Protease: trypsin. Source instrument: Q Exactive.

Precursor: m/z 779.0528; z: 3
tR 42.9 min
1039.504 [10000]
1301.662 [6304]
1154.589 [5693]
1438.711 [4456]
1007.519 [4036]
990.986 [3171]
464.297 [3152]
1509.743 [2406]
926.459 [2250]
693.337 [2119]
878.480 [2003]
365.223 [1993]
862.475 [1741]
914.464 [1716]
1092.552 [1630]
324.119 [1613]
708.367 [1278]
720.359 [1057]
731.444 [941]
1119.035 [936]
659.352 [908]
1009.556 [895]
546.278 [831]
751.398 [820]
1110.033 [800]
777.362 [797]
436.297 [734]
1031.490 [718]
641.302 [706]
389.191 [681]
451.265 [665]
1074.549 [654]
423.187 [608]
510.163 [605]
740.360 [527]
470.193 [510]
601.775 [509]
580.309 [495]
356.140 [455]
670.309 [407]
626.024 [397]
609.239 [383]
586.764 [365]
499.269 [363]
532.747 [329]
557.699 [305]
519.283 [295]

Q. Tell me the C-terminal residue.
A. The residue is tyrosine (Y).

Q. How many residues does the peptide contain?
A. A total of 20 residues.

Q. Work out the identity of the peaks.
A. 451.265: y3; 580.309: y4; 693.337: y17(3+); 708.367: y5; 878.480: y7; 926.459: y15(2+); 990.986: y16(2+); 1007.519: y8; 1039.504: y17(2+); 1110.033: y19-NH3(2+); 1154.589: y9; 1301.662: y10; 1438.711: y11; 1509.743: y12

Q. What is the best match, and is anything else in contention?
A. VGTPEENVAHFFEVAQEIRY
Conf.: 99%
Competing matches: none in contention